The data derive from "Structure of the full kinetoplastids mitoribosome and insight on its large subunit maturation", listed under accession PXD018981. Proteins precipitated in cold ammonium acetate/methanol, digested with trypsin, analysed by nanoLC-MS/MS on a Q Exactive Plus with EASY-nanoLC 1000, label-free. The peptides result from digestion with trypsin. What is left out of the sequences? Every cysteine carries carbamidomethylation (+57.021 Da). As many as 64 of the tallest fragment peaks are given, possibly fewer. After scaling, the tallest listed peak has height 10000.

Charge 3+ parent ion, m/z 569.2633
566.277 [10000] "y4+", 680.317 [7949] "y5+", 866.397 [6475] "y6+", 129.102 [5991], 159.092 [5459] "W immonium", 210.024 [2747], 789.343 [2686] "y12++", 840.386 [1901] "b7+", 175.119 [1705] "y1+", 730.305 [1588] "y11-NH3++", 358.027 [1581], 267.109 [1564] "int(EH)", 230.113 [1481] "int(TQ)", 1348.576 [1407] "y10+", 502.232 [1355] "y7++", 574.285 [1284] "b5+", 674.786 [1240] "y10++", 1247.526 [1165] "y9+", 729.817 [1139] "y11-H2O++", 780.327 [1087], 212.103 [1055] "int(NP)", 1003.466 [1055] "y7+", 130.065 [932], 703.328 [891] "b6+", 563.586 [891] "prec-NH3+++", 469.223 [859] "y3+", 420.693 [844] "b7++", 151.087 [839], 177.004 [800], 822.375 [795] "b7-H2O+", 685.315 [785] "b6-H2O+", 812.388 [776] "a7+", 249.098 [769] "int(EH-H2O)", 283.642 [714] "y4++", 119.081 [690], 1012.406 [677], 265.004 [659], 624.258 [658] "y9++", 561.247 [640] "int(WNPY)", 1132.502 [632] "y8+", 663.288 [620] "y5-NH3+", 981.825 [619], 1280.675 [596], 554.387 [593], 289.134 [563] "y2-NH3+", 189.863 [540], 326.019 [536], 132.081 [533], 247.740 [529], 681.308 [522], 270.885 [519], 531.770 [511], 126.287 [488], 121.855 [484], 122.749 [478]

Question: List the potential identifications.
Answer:
1) KTQTDEHWNPYMR (prob. 99%)

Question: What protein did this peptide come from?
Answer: Uncharacterized protein (C3747_136g108, A0A2V2W9E3, Trypanosoma cruzi), residues 414 to 426 (shared; other genes: 1).

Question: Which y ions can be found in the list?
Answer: y1, y3, y4, y5, y6, y7, y8, y9, y10 and y12.

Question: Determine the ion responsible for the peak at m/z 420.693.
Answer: m/z 420.693 is identified as b7++, representing the first 7 residues (KTQTDEH), charge 2+.

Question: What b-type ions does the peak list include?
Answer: b5, b6 and b7.